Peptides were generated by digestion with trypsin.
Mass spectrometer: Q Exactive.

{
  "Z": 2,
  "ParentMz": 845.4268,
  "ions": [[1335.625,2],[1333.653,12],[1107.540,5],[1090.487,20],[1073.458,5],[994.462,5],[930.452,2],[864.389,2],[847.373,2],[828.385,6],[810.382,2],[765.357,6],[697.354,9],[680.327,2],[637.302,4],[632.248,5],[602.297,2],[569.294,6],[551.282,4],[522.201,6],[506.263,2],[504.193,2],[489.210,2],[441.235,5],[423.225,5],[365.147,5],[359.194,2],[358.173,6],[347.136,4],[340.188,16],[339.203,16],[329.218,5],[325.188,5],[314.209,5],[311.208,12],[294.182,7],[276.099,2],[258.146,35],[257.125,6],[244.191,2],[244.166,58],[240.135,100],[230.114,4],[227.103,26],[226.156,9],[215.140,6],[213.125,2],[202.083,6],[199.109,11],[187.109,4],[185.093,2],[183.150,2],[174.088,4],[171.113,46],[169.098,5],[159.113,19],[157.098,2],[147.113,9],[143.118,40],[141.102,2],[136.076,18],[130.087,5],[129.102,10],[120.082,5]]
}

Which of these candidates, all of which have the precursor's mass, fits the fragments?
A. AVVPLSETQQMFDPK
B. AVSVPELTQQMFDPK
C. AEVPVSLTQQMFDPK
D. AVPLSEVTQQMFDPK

B, i.e. AVSVPELTQQMFDPK. Matches (b and y ions) = 8 for A, 11 for B, 8 for C and 8 for D.

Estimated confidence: 99%
Ion assignments:
240.135	b3-H2O
244.166	y2
171.113	b2
143.118	a2
258.146	b3
227.103	internal-PE
159.113	internal-VS-CO
340.188	internal-PEL
339.203	b4-H2O
1333.653	y11
199.109	internal-PE-CO
129.102	y1-H2O
697.354	internal-PELTQQ
147.113	y1
226.156	y2-H2O
358.173	internal-TQQ
569.294	internal-PELTQ
522.201	internal-QMFD
765.357	y6
257.125	internal-QQ
215.140	internal-LT
169.098	internal-VS-H2O
994.462	y8
1107.540	y9
120.082	F immonium
441.235	internal-PELT
130.087	y1-NH3
637.302	y5
230.114	internal-TQ
187.109	internal-VS
506.263	y4
359.194	y3
489.210	internal-TQQM